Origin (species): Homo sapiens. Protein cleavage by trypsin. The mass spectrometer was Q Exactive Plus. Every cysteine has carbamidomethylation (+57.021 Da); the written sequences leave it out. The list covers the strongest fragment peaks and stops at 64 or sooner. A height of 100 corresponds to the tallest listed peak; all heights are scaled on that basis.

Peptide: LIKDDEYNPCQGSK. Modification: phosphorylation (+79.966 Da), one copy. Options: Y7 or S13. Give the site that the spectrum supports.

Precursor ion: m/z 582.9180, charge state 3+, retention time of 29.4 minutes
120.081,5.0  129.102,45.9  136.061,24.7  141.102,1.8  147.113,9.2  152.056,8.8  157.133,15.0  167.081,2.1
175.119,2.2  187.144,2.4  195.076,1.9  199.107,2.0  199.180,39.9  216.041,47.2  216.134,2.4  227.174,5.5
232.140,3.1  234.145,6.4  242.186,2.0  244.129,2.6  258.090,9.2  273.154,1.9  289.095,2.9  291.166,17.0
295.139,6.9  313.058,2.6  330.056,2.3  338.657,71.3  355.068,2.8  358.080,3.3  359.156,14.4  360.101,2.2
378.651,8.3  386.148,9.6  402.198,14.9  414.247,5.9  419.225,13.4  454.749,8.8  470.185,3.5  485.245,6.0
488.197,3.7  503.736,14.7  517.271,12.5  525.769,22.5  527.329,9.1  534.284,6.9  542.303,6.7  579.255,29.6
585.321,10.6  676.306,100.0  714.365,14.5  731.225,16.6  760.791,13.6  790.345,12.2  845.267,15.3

The modification must be on Y7, not on S13, to fit y6++ at 338.657, y5 at 579.255 and y6 at 676.306. It sits on Y7: LIKDDEY[Phospho]NPCQGSK.

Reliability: 99%
Fragment ions: [(147.113, "y1"), (234.145, "y2"), (291.166, "y3"), (419.225, "y4"), (579.255, "y5"), (676.306, "y6"), (338.657, "y6++"), (790.345, "y7"), (760.791, "y12++"), (227.174, "b2"), (585.321, "b5"), (714.365, "b6"), (129.102, "y1-H2O"), (216.134, "y2-H2O"), (273.154, "y3-H2O"), (402.198, "y4-NH3"), (199.180, "a2"), (242.186, "internal-IK"), (244.129, "internal-KD"), (258.090, "internal-PC"), (289.095, "internal-CQ"), (358.080, "internal-Y[Phospho]N"), (359.156, "internal-KDD"), (360.101, "internal-DDE"), (386.148, "internal-PCQ"), (488.197, "internal-KDDE"), (216.041, "immonium Y(ph)")]